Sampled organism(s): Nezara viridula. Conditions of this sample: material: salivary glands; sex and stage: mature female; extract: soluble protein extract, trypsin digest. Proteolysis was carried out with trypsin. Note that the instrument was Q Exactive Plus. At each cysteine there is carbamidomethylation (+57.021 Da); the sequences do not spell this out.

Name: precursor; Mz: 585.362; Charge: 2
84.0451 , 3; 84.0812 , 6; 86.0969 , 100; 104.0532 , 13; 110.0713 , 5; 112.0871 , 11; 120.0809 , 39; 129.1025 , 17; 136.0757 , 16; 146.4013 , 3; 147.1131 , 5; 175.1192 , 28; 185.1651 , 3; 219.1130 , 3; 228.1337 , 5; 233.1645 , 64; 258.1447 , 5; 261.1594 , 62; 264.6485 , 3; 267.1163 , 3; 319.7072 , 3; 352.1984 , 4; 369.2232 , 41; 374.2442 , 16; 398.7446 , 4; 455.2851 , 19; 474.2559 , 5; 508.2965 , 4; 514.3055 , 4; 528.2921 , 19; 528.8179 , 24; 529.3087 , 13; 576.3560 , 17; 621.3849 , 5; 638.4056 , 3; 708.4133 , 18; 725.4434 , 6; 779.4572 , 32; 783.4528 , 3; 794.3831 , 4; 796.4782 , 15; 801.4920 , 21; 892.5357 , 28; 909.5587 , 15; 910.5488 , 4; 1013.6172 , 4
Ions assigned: 175.1192 y1; 369.2232 y3; 638.4056 y5; 319.7072 y5^2; 725.4434 y6; 796.4782 y7; 398.7446 y7^2; 909.5587 y8; 455.2851 y8^2; 528.8179 y9^2; 261.1594 b2; 374.2442 b3; 801.4920 b7; 352.1984 y3-NH3; 508.2965 y4-NH3; 621.3849 y5-NH3; 708.4133 y6-NH3; 779.4572 y7-NH3; 892.5357 y8-NH3; 514.3055 b5-H2O; 233.1645 a2; 576.3560 prec-H2O^2; 86.0969 imm. L/I; 112.0871 imm. R-NH3; 120.0809 imm. F
Possible identities:
* IFLASIRPPR 0.99
Mods: none; Theoretical neutral mass: 1168.7081 Da; Explained intensity: 80%; Bond coverage: 7 of 9; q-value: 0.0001; From protein: Staphylococcal nuclease domain-containing protein 1 (NEZAVI_LOCUS5186, A0A9P0EE14); Protein's organism: Nezara viridula; Observed mass: 1168.709 Da